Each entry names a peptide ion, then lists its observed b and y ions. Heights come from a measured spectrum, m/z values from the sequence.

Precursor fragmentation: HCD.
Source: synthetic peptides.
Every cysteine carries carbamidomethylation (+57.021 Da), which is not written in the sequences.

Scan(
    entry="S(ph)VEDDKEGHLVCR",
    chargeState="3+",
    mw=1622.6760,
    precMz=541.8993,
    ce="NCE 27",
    peakList=[(175.119, 30, "y1"), (267.074, 40, "b2"), (274.155, 20, "y4 2+"), (335.150, 40, "y2"), (342.684, 60, "y5 2+"), (371.195, 160, "y6 2+"), (434.218, 180, "y3"), (435.716, 30, "y7 2+"), (499.764, 110, "y8 2+"), (547.302, 200, "y4"), (557.277, 180, "y9 2+"), (614.791, 539, "y10 2+"), (679.312, 999, "y11 2+"), (728.846, 110, "y12 2+"), (741.382, 70, "y6"), (870.425, 40, "y7")]
)

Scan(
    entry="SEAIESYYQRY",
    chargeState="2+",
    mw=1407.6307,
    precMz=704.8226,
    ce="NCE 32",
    peakList=[(182.081, 10, "y1"), (217.082, 919, "b2"), (288.119, 999, "b3"), (338.182, 100, "y2"), (401.203, 80, "b4"), (466.241, 130, "y3"), (530.246, 20, "b5"), (629.304, 270, "y4"), (792.367, 210, "y5"), (879.400, 699, "y6"), (1008.442, 889, "y7"), (1121.526, 210, "y8"), (1192.563, 200, "y9")]
)

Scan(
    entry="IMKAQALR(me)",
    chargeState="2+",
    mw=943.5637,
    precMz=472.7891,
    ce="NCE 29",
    peakList=[(189.135, 110, "y1"), (245.132, 90, "b2"), (302.219, 10, "y2"), (350.727, 819, "y6 2+"), (373.256, 80, "y3"), (416.247, 539, "y7 2+"), (444.264, 80, "b4"), (501.314, 320, "y4"), (572.352, 999, "y5"), (700.446, 929, "y6"), (831.487, 220, "y7")]
)

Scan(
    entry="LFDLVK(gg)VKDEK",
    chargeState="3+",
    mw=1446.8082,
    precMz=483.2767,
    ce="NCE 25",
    peakList=[(147.113, 20, "y1"), (261.160, 110, "b2"), (276.155, 120, "y2"), (376.187, 60, "b3"), (391.182, 20, "y3"), (430.745, 30, "y6 2+"), (480.280, 70, "y7 2+"), (519.277, 20, "y4"), (536.822, 100, "y8 2+"), (586.837, 40, "b9 2+"), (594.335, 999, "y9 2+"), (618.346, 30, "y5"), (667.869, 549, "y10 2+"), (860.484, 50, "y6"), (959.552, 20, "y7")]
)

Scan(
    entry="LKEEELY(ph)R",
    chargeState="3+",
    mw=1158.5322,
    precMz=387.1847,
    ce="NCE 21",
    peakList=[(175.119, 50, "y1"), (242.186, 30, "b2"), (266.120, 120, "y3 2+"), (315.161, 90, "b5 2+"), (371.229, 30, "b3"), (371.703, 20, "b6 2+"), (418.149, 679, "y2"), (459.684, 20, "y6 2+"), (500.271, 40, "b4"), (523.731, 999, "y7 2+"), (531.233, 350, "y3"), (629.314, 200, "b5"), (660.275, 40, "y4"), (789.318, 20, "y5"), (918.360, 20, "y6")]
)

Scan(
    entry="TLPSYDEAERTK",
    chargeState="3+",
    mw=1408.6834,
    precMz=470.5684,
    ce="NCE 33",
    peakList=[(147.113, 50, "y1"), (202.634, 10, "y3 2+"), (215.139, 340, "b2"), (248.160, 40, "y2"), (302.674, 40, "y5 2+"), (367.196, 40, "y6 2+"), (404.262, 130, "y3"), (424.709, 80, "y7 2+"), (506.241, 200, "y8 2+"), (533.304, 160, "y4"), (549.757, 420, "y9 2+"), (598.283, 999, "y10 2+"), (604.341, 280, "y5"), (733.384, 320, "y6"), (848.411, 450, "y7"), (1011.474, 380, "y8"), (1098.506, 519, "y9")]
)

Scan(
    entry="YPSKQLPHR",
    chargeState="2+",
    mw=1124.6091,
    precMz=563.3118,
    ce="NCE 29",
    peakList=[(175.119, 190, "y1"), (261.123, 70, "b2"), (312.178, 50, "y2"), (409.231, 440, "y3"), (433.254, 200, "y7 2+"), (476.250, 60, "b4"), (481.780, 999, "y8 2+"), (522.315, 190, "y4"), (650.373, 350, "y5"), (717.393, 60, "b6"), (778.468, 160, "y6"), (865.500, 430, "y7"), (962.553, 70, "y8")]
)

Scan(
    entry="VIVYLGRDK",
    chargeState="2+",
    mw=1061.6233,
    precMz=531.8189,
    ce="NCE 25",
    peakList=[(213.160, 799, "b2"), (312.228, 266, "b3"), (376.208, 67, "y6 2+"), (425.743, 666, "y7 2+"), (475.262, 333, "y4"), (482.285, 200, "y8 2+"), (588.346, 266, "y5"), (751.410, 666, "y6"), (850.478, 999, "y7")]
)

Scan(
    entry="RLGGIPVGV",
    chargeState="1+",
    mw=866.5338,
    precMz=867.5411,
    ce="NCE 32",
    peakList=[(270.192, 110, "b2"), (274.176, 60, "y3"), (327.214, 70, "b3"), (371.229, 999, "y4"), (384.235, 180, "b4"), (497.319, 400, "b5"), (693.441, 90, "b7"), (711.440, 50, "y8"), (750.462, 190, "b8")]
)